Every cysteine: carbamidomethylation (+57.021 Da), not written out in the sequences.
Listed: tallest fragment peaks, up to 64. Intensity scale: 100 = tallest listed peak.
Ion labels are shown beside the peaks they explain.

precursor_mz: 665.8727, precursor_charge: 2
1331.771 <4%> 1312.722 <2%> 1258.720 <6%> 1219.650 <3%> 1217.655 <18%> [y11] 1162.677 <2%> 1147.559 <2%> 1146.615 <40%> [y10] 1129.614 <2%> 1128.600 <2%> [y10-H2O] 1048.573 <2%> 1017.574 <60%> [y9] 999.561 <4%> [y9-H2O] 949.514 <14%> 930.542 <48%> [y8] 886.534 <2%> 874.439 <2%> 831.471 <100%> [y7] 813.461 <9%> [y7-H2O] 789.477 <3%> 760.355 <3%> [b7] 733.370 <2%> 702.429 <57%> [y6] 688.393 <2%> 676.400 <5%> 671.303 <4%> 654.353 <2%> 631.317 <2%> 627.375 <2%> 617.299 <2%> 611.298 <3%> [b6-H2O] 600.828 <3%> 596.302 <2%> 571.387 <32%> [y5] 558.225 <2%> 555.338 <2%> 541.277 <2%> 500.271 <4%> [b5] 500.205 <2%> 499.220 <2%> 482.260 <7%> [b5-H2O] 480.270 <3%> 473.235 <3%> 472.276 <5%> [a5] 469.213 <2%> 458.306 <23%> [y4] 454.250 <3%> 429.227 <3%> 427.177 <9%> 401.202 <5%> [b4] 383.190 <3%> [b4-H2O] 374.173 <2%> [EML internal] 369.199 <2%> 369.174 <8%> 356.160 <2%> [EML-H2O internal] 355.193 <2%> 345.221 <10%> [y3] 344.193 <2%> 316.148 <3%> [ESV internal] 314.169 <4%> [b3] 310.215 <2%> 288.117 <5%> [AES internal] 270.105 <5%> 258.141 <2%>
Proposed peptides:
* IAESVEMLILGR (almost certain)
Modifications: none; Monoisotopic mass: 1329.7326 Da; Precursor mass error: -1.3 ppm; Bond coverage: 9 of 11; Source protein: Solute carrier family 2, facilitated glucose transporter member 3 (Slc2a3, P32037); Protein positions: 113-124; Protein's organism: Mus musculus; Measured neutral mass: 1329.731 Da

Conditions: The biological source of the sample is Mus musculus. Conditions of this sample: material: sperm from caudal epididymis; time: 8 weeks old; multiplexed genotypes: Tmem232 knockout and wild type. The digesting enzyme was trypsin. Acquisition instrument: timsTOF Pro. Fragment m/z values are singly charged equivalents where a charge could be assigned, and as recorded otherwise.